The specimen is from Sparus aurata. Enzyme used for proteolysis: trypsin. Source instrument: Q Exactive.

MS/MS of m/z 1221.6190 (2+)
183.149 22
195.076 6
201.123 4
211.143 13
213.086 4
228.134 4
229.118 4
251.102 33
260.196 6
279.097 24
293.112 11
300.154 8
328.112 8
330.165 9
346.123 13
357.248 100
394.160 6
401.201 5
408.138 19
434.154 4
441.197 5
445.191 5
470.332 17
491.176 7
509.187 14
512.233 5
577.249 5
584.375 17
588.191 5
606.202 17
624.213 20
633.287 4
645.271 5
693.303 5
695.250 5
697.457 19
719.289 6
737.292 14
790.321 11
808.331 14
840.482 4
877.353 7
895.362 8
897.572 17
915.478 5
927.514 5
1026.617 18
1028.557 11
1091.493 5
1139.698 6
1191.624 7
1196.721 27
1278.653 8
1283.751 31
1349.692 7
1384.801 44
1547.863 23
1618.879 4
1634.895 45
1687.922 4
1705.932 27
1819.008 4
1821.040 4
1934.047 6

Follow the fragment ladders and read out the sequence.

Precursor m/z = 1221.6190, charge = 2+, neutral mass = 2441.223 Da.

Reading the y ions from the C-terminus, with water plus a proton (19.018) as the start:
y2 260.196: +241.178 = a gap consistent with K + L/I
y3 357.248: +97.052 = P
y4 470.332: +113.084 = L/I
y5 584.375: +114.043 = N
y6 697.457: +113.082 = L/I
y8 897.572: +200.115 = a gap consistent with L/I + S, or T + V
y9 1026.617: +129.045 = E
y10 1139.698: +113.081 = L/I
y11 1196.721: +57.023 = G
y12 1283.751: +87.030 = S
y13 1384.801: +101.050 = T
y14 1547.863: +163.062 = Y
y15 1634.895: +87.032 = S
y16 1705.932: +71.037 = A
y17 1819.008: +113.076 = L/I
y18 1934.047: +115.039 = D
Interval from the last y ion to the full peptide (MH+): 508.18 = an unassigned stretch

From a start of one proton (1.007), the b ions read from the N-terminal end:
b2 279.097: +278.090 = a gap consistent with D + Y, or F + M, or M + M(+15.99)
b3 408.138: +129.041 = E
b4 509.187: +101.049 = T
b5 624.213: +115.026 = D
b6 737.292: +113.079 = L/I
b7 808.331: +71.039 = A
b8 895.362: +87.031 = S

The steps fix [278.090 Da]ETDLASYTSGLE[200.115 Da]LNLP[241.178 Da], where a mass stands for residues that they leave open. L is written for L/I.

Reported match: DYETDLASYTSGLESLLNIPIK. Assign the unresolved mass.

The gap of 278.090 is DY, calculated 278.090.
The gap of 200.115 is SL, calculated 200.116.
The gap of 241.178 is IK, calculated 241.179.
Its calculated mass is 2441.221 Da, and the precursor gives 2441.223.

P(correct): 0.99
Marked peaks:
y3 357.248
y15 1634.895
y13 1384.801
a2 251.102
y12 1283.751
y16 1705.932
y11 1196.721
b2 279.097
y14 1547.863
IP-CO internal 183.149
b5 624.213
y6 697.457
b3 408.138
y9 1026.617
y5 584.375
b5-H2O 606.202
y4 470.332
y8 897.572
b6 737.292
b4 509.187
b7 808.331
IP internal 211.143
ETD internal 346.123
YE internal 293.112
b7-H2O 790.321
TDL internal 330.165
DLA internal 300.154
ETD-H2O internal 328.112
b8 895.362
b4-H2O 491.176
b8-H2O 877.353
YET internal 394.160
b6-H2O 719.289
y10 1139.698
y2 260.196
y18 1934.047
TDLA internal 401.201
DL internal 229.118
LN internal 228.134
y17 1819.008
SL internal 201.123
y16-H2O 1687.922